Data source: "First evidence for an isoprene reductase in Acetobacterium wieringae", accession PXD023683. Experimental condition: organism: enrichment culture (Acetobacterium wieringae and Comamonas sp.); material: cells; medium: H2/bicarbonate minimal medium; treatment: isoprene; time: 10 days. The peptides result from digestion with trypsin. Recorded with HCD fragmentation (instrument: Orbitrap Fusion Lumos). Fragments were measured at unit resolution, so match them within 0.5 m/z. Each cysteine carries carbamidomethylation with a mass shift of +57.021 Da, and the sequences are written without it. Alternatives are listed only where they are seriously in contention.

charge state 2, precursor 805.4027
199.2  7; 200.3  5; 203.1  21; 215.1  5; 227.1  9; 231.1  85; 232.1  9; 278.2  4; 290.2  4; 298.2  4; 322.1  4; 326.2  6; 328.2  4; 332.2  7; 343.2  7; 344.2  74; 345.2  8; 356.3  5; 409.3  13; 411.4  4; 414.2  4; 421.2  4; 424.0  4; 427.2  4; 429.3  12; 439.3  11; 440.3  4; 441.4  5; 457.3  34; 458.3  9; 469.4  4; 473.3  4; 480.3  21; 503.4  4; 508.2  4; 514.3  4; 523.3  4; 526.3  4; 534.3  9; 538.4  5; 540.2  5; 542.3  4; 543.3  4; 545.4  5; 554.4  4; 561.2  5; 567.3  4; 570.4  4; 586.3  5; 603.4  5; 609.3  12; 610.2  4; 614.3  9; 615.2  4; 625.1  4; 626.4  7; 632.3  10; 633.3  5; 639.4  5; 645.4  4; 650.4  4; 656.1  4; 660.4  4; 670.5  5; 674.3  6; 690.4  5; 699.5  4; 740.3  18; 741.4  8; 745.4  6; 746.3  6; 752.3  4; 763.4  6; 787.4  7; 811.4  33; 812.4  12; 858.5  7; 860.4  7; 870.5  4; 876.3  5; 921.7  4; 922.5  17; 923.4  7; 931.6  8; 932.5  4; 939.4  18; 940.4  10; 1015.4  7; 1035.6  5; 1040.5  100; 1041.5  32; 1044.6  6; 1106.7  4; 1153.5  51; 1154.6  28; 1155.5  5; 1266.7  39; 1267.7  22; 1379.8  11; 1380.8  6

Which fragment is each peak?
1040.5 y_9 | 231.1 b_2 | 344.2 b_3 | 1153.5 y_10 | 1266.7 y_11 | 457.3 b_4 | 811.4 y_7 | 1041.5 y_9+i | 1154.6 y_10+i | 1267.7 y_11+i | 480.3 y_4 | 203.1 a_2 | 939.4 y_8 | 740.3 y_6 | 922.5 y_8-17 | 409.3 y_3 | 429.3 a_4 | 812.4 y_7+i | 609.3 y_5 | 439.3 b_4-18 | 1379.8 y_12 | 940.4 y_8+i | 458.3 b_4+i | 741.4 y_6+i | 923.4 y_8-17+i | 1380.8 y_12+i | 326.2 b_3-18 | 690.4 y_12(2+) | 870.5 b_8 | 610.2 y_5+i | 278.2 y_2 | 570.4 b_5 | 542.3 a_5

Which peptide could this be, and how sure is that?
TEILITQAMEAMMK, firm, 99%

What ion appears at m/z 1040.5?
The signal at m/z 1040.5 corresponds to y_9, namely the last 9 residues (TQAMEAMMK), charge 1+.

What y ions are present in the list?
y2, y3, y4, y5, y6, y7, y8, y9, y10, y11 and y12.

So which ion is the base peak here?
That peak, m/z 1040.5, is y_9: the last 9 residues (TQAMEAMMK), charge 1+.

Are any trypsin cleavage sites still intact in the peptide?
None present.